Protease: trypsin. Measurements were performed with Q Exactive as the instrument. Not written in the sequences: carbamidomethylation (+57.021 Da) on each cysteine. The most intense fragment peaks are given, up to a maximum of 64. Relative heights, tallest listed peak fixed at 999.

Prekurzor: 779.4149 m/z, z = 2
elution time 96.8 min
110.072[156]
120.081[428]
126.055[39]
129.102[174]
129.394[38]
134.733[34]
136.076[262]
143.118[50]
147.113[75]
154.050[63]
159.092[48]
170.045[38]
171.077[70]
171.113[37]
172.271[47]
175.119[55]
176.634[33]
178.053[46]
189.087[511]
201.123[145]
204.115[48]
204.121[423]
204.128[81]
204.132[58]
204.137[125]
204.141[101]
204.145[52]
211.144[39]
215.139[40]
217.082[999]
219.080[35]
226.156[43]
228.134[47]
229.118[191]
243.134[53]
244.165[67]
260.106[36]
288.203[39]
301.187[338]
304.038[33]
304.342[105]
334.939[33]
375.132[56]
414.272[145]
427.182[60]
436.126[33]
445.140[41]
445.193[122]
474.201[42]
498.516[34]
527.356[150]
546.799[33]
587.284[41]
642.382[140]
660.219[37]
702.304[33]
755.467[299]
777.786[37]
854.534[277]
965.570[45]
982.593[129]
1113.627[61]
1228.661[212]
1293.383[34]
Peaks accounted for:
  129.102 y1-H2O
  143.118 internal-LG-CO
  147.113 y1
  171.113 internal-LG
  189.087 a2
  201.123 internal-ID-CO
  215.139 internal-EI-CO
  217.082 b2
  226.156 y2-H2O
  228.134 internal-QV
  229.118 internal-ID
  243.134 internal-EI
  244.165 y2
  260.106 internal-MQ
  301.187 y3
  375.132 internal-DMQ
  414.272 y4
  427.182 b4-H2O
  445.193 b4
  474.201 internal-DMQV
  527.356 y5
  642.382 y6
  755.467 y7
  854.534 y8
  965.570 y9-NH3
  982.593 y9
  1113.627 y10
  1228.661 y11
Likeliest peptide: SEIDMQVLDLLGPK
Confidence: firm, 99%
Modified residues: none
Chemical formula: C68H116N16O23S
Theoretical neutral mass: 1556.8120 Da
Precursor error: +2.1 ppm
Bonds covered: 12 of 13
Precursor neutral mass: 1556.815 Da